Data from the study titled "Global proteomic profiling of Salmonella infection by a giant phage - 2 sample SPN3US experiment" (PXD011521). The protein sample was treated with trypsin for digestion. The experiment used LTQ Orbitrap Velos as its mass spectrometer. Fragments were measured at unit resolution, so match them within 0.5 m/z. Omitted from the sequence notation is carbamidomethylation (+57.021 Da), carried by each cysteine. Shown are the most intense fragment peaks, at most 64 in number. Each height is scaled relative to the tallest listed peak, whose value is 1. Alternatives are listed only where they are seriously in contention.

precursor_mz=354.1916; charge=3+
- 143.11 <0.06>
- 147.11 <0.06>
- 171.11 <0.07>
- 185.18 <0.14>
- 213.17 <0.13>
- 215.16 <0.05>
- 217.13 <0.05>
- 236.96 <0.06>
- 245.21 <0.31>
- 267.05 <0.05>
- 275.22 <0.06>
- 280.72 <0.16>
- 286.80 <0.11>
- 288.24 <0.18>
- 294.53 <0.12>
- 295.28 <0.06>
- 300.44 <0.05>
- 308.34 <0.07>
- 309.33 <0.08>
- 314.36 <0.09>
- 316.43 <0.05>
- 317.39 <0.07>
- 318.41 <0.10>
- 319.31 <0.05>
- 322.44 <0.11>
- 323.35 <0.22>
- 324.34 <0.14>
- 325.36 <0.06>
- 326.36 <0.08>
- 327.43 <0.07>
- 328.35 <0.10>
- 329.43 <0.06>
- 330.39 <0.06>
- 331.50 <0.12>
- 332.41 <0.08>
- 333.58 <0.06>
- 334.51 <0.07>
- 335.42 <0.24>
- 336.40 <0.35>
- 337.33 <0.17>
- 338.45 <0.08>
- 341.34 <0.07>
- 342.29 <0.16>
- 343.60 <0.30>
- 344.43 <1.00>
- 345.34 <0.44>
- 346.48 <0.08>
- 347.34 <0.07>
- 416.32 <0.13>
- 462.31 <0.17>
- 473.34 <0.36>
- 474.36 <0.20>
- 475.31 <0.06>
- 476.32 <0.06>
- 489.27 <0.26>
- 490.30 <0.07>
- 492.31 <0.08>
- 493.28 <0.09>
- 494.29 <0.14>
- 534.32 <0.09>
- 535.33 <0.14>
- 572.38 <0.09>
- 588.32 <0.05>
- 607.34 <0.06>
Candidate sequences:
1. HHVDVGQIR - 99%
Precursor mass error: -4.1 ppm; Precursor neutral mass: 1059.553 Da; Residues the ladder does not order: I8-R9
Ion assignments:
245.21: b4(2+)
275.22: b2
286.80: y5(2+)
288.24: y2
314.36: b6-H2O(2+)
323.35: b6(2+)
344.43: y6(2+)
416.32: y3
462.31: y8(2+)
473.34: y4
489.27: b4
490.30: b4 M+1
572.38: y5
588.32: b5